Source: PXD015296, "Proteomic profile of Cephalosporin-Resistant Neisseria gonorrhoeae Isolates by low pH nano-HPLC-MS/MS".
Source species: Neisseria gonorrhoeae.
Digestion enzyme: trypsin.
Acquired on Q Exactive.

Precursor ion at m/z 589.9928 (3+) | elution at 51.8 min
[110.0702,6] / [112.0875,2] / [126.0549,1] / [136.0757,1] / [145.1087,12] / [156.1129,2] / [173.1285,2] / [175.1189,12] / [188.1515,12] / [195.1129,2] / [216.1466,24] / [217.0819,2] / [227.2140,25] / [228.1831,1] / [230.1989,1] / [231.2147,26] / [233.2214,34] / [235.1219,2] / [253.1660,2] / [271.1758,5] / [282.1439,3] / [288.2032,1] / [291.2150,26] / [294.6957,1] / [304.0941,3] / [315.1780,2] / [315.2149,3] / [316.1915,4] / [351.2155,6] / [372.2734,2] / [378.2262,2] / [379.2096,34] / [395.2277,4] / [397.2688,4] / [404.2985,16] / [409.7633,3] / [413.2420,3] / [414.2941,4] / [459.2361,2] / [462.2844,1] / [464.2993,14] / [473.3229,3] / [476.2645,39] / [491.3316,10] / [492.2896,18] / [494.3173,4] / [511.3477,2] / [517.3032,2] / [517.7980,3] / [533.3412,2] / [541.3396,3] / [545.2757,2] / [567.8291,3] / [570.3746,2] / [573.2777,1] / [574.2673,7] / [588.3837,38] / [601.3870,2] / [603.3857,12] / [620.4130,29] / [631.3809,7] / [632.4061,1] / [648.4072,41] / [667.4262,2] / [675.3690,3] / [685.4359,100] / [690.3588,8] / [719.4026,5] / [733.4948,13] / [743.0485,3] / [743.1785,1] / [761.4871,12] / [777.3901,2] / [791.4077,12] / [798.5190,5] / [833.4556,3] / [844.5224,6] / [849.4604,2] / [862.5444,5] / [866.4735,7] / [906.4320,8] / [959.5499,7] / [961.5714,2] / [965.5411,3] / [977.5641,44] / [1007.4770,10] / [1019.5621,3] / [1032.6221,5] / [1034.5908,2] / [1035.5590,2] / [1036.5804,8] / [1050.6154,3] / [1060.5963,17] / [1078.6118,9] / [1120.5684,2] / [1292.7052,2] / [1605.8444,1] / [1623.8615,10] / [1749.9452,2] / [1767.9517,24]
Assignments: Imm-H = 110.0702; Imm-R-NH3 = 112.0875; whole tag = 145.1087; y1 = 175.1189; a1 = 230.1989; y2-NH3 = 271.1758; y2 = 288.2032; int N[+0.9840]GM = 304.0941; b4-NH3²⁺ = 316.1915; b2-NH3 = 397.2688; b2 = 414.2941; y4-NH3 = 459.2361; y4 = 476.2645; b3-NH3 = 494.3173; b3 = 511.3477; y5-NH3 = 574.2673; a4 = 620.4130; b4-NH3 = 631.3809; b4 = 648.4072; b11²⁺ = 675.3690; y6 = 690.3588; a5 = 733.4948; b5 = 761.4871; y7 = 791.4077; b6-H2O = 844.5224; b6 = 862.5444; y8 = 906.4320; b7-H2O = 959.5499; b7 = 977.5641; y9 = 1007.4770; a8 = 1050.6154; b8-H2O = 1060.5963; b8 = 1078.6118; y10 = 1120.5684; b10 = 1292.7052
Plausible peptides:
- [+144.1021]-LRPHLTDTVN[+0.9840]GMIR | 99%
PTMs: an iTRAQ 4-plex tag on the N-terminus and deamidation on N10
Elemental formula: C73[13C]3H130N23[15N]O22S
Explained intensity: 39%
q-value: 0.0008
Order not shown by the fragments: L1-R2, V9-N10